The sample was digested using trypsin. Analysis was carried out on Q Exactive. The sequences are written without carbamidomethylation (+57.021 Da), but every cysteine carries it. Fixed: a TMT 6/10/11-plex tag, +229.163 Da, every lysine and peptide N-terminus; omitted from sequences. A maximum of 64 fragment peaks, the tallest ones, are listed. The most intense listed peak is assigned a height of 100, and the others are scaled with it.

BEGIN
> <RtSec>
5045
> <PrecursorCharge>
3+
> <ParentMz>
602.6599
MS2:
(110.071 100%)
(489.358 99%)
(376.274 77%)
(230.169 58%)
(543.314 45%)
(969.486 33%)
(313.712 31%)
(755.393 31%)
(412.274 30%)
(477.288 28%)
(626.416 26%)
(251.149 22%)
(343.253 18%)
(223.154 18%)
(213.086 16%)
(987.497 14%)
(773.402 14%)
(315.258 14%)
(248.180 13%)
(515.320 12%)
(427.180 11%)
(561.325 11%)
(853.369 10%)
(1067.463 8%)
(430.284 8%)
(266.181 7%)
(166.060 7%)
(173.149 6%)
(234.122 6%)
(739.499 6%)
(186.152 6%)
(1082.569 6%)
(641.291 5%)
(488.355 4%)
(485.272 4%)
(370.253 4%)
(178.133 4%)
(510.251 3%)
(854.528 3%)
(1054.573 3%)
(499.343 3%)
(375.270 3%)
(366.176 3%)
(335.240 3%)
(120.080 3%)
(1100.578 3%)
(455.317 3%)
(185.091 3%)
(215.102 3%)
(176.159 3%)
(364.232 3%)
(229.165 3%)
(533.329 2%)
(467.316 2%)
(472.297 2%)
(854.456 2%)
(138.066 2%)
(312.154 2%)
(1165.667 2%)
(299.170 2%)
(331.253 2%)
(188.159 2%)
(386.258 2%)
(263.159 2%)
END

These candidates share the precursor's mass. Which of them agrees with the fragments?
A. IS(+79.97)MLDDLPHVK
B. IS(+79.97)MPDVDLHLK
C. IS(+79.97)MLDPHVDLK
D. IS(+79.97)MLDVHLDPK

Option B: IS(+79.97)MPDVDLHLK.

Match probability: 0.99
Annotated peaks:
  110.071 immonium H
  185.091 int(PD-CO)
  213.086 int(PD)
  215.102 int(DV)
  223.154 int(LH-CO)
  230.169 whole tag
  251.149 int(LH)
  312.154 int(PDV)
  313.712 y3++
  315.258 a1+
  343.253 b1+
  364.232 int(LHL)
  366.176 int(DLH)
  370.253 y4++
  376.274 y1+
  412.274 b2-H3PO4+
  427.180 int(PDVD)
  489.358 y2+
  510.251 b2+
  543.314 b3-H3PO4+
  626.416 y3+
  641.291 b3+
  739.499 y4+
  755.393 b5-H3PO4+
  853.369 b5+
  854.456 b6-H3PO4+
  854.528 y5+
  969.486 b7-H3PO4+
  1067.463 b7+
  1082.569 b8-H3PO4+
  1165.667 y8+